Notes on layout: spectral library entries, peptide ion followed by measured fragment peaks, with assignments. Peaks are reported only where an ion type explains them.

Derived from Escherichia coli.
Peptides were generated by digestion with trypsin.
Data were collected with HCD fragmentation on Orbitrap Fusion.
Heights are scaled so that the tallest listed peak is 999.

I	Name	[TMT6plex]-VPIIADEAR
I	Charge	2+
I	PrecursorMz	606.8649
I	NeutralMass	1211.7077
质荷比	相对强度	归属
158.092	94	y1-NH3
175.119	278	y1
229.129	35	y2-NH3
246.156	244	y2
316.113	44	internal-ADE
324.227	41	internal-PII
375.198	333	y3
510.291	49	internal-PIIAD
539.381	105	b3
561.261	46	y5
652.464	64	b4
674.345	62	y6
723.501	55	b5
787.430	50	y7
838.529	158	b6
867.459	38	y8-NH3
884.480	999	y8
967.570	80	b7
//
Reliability: 99%

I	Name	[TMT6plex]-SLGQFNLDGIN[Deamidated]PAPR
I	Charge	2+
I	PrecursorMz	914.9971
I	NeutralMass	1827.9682
质荷比	相对强度	归属
175.118	86	y1
255.145	207	y2-NH3
272.171	58	y2
317.207	87	b1
402.296	54	a2
423.233	38	y4-NH3
430.293	49	b2
440.260	999	y4
487.312	73	b3
615.372	60	b4
725.394	124	y7
762.439	39	b5
876.484	38	b6
1067.550	25	y10
1104.594	107	b8
1161.608	45	b9
1389.725	151	b11
1399.701	42	y13
//
Reliability: 99%

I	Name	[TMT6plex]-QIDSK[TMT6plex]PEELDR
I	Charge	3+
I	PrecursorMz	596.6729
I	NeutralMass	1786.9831
质荷比	相对强度	归属
112.087	29	immonium R-NH3
158.092	90	y1-NH3
175.119	908	y1
199.107	28	internal-PE-CO
227.102	63	internal-PE
273.119	85	y2-NH3
290.146	36	y2
330.240	124	a1
356.145	105	internal-PEE
358.235	354	b1
386.203	30	y3-NH3
403.230	188	y3
443.324	44	a2
469.229	28	internal-PEEL
471.319	120	b2
506.819	41	b5-H2O 2+
515.824	602	b5 2+
532.272	152	y4
558.319	48	y7 2+
584.256	47	internal-PEELD
586.346	597	b3
590.669	103	p-H2O 3+
592.830	27	y8-H2O 2+
601.835	999	y8 2+
628.872	301	b7 2+
650.836	26	y9-NH3 2+
659.349	138	y9 2+
671.399	44	internal-SK[TMT6plex]PE
673.377	53	b4
673.414	28	internal-IDSK[TMT6plex]
693.393	452	b8 2+
715.891	224	y10 2+
741.340	46	y6-NH3
749.935	101	b9 2+
758.367	313	y6
807.446	581	b10 2+
1098.604	60	y7-NH3
1202.661	29	y8
1317.688	36	y9
1430.772	30	y10
//
Reliability: 99%

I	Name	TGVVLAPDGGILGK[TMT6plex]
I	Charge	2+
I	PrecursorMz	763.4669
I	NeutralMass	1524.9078
质荷比	相对强度	归属
159.076	76	b2
185.092	62	internal-PD-CO
185.128	21	internal-LA
185.165	33	internal-VL-CO
199.144	24	internal-VV
213.087	109	internal-PD
213.159	65	internal-VL
230.150	28	a3
240.134	23	b3-H2O
256.165	56	internal-GVV
258.145	344	b3
270.108	21	internal-PDG
284.124	22	internal-APD
327.130	75	internal-PDGG
329.218	50	a4
339.202	37	b4-H2O
341.218	22	internal-GGIL
357.213	172	b4
376.282	161	y1
433.303	323	y2
440.213	55	internal-PDGGI
442.302	46	a5
452.286	29	b5-H2O
470.297	46	b5
493.300	63	y8 2+
523.324	39	b6-H2O
546.387	290	y3
553.297	26	internal-PDGGIL
659.472	38	y4
716.492	48	y5
754.938	24	p-NH3 2+
773.514	338	y6
888.541	88	y7
967.582	40	y8-H2O
985.593	999	y8
1056.630	223	y9
1169.714	81	y10
1367.829	23	y12
//
Reliability: 99%